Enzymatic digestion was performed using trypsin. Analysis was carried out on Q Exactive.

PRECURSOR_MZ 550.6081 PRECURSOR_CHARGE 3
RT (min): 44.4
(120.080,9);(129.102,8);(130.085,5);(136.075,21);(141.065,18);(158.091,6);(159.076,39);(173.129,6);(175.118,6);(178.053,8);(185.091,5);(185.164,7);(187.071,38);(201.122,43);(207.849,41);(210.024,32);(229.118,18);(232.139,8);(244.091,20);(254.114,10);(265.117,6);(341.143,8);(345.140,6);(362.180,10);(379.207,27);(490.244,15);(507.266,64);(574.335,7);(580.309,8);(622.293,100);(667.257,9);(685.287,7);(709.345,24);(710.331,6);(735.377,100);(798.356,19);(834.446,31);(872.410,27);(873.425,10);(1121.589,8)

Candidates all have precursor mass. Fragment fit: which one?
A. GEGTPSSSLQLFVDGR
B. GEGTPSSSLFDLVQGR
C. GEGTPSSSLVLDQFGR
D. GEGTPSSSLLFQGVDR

C, i.e. GEGTPSSSLVLDQFGR. Matching the b and y ions to the spectrum gives 7 for A, 7 for B, 11 for C and 6 for D.

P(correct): 99%
Explained peaks: {"120.080": "imm. F", "158.091": "y1-NH3+", "159.076": "a2+", "173.129": "internal SL-CO", "175.118": "y1+", "185.091": "internal PS", "187.071": "b2+", "201.122": "internal SL", "229.118": "internal LD", "232.139": "y2+", "244.091": "b3+", "345.140": "b4+", "362.180": "y3-NH3+", "379.207": "y3+", "490.244": "y4-NH3+", "507.266": "y4+", "622.293": "y5+", "735.377": "y6+", "798.356": "b9-H2O+", "834.446": "y7+", "1121.589": "y10+"}